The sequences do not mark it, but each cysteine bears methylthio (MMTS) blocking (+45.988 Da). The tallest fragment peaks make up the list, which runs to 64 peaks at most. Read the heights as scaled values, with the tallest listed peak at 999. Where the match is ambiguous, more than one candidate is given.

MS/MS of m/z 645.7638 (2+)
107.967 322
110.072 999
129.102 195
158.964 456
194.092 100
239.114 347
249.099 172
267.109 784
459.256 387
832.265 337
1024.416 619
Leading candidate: HESCTNNPSQK
Certainty: 60%
Matched peaks:
  110.072 imm. H
  129.102 y1-H2O
  239.114 a2
  249.099 b2-H2O
  267.109 b2
  459.256 y4
  832.265 b7
  1024.416 y9

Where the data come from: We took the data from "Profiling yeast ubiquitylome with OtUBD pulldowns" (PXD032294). Sample origin: Saccharomyces cerevisiae. The sample: material: whole cell lysate, affinity pulldown eluate; medium: YPD; time: mid-exponential phase. The peptides result from digestion with trypsin. Acquired on Q Exactive.